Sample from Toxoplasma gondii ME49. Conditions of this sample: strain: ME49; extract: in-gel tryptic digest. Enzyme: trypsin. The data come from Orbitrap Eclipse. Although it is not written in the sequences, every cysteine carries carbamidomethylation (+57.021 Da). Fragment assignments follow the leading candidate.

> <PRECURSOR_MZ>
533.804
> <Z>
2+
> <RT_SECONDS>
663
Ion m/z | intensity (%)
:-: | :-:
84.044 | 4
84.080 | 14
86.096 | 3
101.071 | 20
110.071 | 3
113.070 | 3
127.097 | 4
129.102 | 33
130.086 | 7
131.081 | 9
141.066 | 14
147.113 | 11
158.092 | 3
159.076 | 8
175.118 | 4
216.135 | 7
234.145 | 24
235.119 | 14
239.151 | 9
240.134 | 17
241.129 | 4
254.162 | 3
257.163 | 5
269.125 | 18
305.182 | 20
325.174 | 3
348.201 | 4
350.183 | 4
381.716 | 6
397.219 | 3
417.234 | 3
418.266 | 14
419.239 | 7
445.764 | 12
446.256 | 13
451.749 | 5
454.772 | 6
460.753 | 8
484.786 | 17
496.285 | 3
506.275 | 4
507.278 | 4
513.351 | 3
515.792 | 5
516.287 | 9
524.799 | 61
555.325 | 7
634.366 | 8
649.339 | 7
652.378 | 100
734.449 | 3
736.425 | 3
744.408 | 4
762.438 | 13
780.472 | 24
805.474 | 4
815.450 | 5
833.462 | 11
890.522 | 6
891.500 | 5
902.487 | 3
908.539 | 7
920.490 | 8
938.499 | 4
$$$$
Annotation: y1 at 147.113; y2 at 234.145; y3 at 305.182; y4 at 418.266; y5 at 555.325; y6 at 652.378; y7 at 780.472; y8 at 908.539; y8++ at 454.772; b2 at 159.076; b6 at 649.339; b6++ at 325.174; b7++ at 381.716; b8 at 833.462; b8++ at 417.234; b9 at 920.490; b9++ at 460.753; y1-H2O at 129.102; y1-NH3 at 130.086; y2-H2O at 216.135; y6-H2O at 634.366; y8-H2O at 890.522; y8-NH3 at 891.500; y8-H2O++ at 445.764; y8-NH3++ at 446.256; y9-H2O++ at 496.285; b2-H2O at 141.066; b3-H2O at 269.125; b4-H2O at 397.219; b7-H2O at 744.408; b8-H2O at 815.450; b9-H2O at 902.487; b9-H2O++ at 451.749; a2 at 131.081; parent-H2O++ at 524.799; internal PH at 235.119; internal QK at 257.163; internal PHL at 348.201; internal PHLA at 419.239; internal PHLAS at 506.275; Q-NH3 immonium at 84.044; K-NH3 immonium at 84.080; L/I immonium at 86.096; Q immonium at 101.071; H immonium at 110.071
Top hit: GTQKPHLASK
Conf.: confident, 99%
Formula: C46H79N15O14
Calculated monoisotopic mass: 1065.5931 Da
Explained intensity: 83%
Bond coverage: 8 of 9
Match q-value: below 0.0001
Protein's organism: Toxoplasma gondii
Neutral mass: 1065.593 Da
Order taken from the database: G1-T2